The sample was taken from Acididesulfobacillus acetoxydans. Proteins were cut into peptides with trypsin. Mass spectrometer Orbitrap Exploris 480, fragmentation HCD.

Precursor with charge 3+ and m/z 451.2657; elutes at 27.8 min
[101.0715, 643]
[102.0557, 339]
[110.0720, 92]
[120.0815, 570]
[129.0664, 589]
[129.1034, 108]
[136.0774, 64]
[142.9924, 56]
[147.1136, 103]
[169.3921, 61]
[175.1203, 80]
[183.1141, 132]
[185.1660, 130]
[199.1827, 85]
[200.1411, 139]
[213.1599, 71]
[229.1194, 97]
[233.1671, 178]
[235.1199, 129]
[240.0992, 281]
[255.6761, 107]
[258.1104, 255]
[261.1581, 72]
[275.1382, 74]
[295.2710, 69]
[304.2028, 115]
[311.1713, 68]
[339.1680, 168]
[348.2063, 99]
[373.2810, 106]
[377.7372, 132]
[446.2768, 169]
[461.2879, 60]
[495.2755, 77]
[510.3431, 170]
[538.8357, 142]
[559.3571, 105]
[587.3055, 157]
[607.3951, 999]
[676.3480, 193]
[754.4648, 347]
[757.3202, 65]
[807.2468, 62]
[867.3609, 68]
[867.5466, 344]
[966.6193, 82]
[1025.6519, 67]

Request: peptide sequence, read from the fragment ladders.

Precursor record: m/z 451.2657 | charge 3+ | neutral mass 1350.775 Da.

y ions read from the C-terminal end; the starting point is water plus a proton (19.018):
y1 147.1136: +128.0958 = K
y3 373.2810: +226.1674 = maybe L/I + L/I
y4 510.3431: +137.0621 = H
y5 607.3951: +97.0520 = P
y6 754.4648: +147.0697 = F
y7 867.5466: +113.0818 = L/I
y8 966.6193: +99.0727 = V
Remaining mass between the last y ion and MH+: 385.16 = an unresolved gap

Reading the b ions from the N-terminus, with a proton (1.007) as the start:
b? 129.0664: +128.0591 = a gap that fits Q, or A + G (order open)
b? 258.1104: +129.0440 = E

b 258.1104 plus y 966.6193 differs from the neutral mass plus two protons by 128.06 = Q

That gives <128.0591>EQVLFPH<226.1674>K; these steps do not settle the rest. Mass does not tell L from I, so L stands for either.

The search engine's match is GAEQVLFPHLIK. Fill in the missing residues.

GA accounts for the 128.0591 gap (calc. 128.059).
LI accounts for the 226.1674 gap (calc. 226.168).
Its calculated mass is 1350.766 Da, and the precursor gives 1350.775.

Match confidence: 0.99
Peaks accounted for: a2 at 101.0715, Imm-E at 102.0557, Imm-H at 110.0720, Imm-F at 120.0815, b2 at 129.0664, y1-H2O at 129.1034, y1 at 147.1136, int(VL-CO) at 185.1660, int(VL) at 213.1599, int(PH) at 235.1199, b3-H2O at 240.0992, y4++ at 255.6761, b3 at 258.1104, y5++ at 304.2028, int(PHL) at 348.2063, y3 at 373.2810, y6++ at 377.7372, int(PHLI) at 461.2879, int(LFPH) at 495.2755, y4 at 510.3431, y5 at 607.3951, y6 at 754.4648, y7 at 867.5466, y8 at 966.6193